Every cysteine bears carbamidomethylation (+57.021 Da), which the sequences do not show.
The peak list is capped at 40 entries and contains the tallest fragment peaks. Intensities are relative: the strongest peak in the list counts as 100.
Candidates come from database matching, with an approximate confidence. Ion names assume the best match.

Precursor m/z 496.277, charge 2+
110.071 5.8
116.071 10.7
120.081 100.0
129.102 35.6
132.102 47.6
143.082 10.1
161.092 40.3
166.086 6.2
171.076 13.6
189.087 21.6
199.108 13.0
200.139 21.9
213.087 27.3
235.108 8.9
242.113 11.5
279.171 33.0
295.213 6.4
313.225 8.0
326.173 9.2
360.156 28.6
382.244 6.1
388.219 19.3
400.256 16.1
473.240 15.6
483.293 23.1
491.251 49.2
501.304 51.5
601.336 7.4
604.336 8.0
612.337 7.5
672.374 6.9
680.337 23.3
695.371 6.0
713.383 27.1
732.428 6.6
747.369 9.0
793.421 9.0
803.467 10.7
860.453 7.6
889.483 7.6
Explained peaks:
* 120.081 = imm. F
* 501.304 = b5
* 491.251 = y4
* 132.102 = y1
* 161.092 = a2
* 279.171 = y2
* 360.156 = internal PDF
* 213.087 = internal PD
* 713.383 = b7
* 483.293 = b5-H2O
* 200.139 = internal AK
* 189.087 = b2
* 388.219 = b4
* 400.256 = internal SAKL
* 473.240 = y4-H2O
* 171.076 = b2-H2O
* 242.113 = b3-H2O
* 803.467 = y7
* 326.173 = internal LPD
* 604.336 = y5
* 313.225 = internal AKL
* 860.453 = b8
* 732.428 = y6
* 695.371 = b7-H2O
Call: TSAKLPDFL (99%)
Chemical formula: C46H74N10O14; Matched intensity: 78%; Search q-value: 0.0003; Protein match: Protein phosphatase ppm-1.G (ppm-1.G, P49595)

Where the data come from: This sample is of Caenorhabditis elegans origin. Recorded for this sample: strain: syp-4::ha(ie29); gfp::cosa-1(meIs8); genotype: HA-tagged SYP-4, GFP-tagged COSA-1; material: meiotic nuclei from germline; time: young adult (48 hours after L1); medium: peptone-enriched nematode growth medium with E. coli OP50; treatment: bait: anti-HA antibody (SYP-4::HA); extract: anti-HA immunoprecipitation, in-gel digestion. Peptides were produced with chymotrypsin as the protease.